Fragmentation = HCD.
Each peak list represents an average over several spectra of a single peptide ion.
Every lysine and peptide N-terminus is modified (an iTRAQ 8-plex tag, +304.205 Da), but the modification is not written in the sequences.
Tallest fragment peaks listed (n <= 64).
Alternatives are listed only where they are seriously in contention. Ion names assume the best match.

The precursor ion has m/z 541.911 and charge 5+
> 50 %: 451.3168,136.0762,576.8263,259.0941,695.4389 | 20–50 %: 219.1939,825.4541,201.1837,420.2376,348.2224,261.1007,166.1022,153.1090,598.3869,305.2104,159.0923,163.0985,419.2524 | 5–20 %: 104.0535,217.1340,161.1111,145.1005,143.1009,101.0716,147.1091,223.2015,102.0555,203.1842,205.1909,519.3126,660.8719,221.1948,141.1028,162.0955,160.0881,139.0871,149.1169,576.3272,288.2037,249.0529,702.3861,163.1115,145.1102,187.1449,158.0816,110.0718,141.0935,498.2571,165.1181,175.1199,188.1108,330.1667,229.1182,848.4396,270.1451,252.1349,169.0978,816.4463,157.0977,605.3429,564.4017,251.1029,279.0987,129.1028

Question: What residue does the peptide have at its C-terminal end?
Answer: That is lysine (K).

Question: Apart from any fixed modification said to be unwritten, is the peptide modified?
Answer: No, nothing to report.

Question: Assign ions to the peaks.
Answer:
101.07  Q immonium
136.08  Y immonium
252.13  int(PAT-H2O)
270.15  int(PAT)
305.21  cleaved tag
330.17  int(TLD)
348.22  y3++
420.24  b1
451.32  y1
498.26  int(PATLD)
519.31  b4++
576.83  b5++
598.39  y2
660.87  b7++
695.44  y3
702.39  b8-H2O++
816.45  b10-H2O++
825.45  b10++

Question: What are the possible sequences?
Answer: DQGKDPATLDYVVPFK (prob. 99%)

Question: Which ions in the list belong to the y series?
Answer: y1, y2 and y3.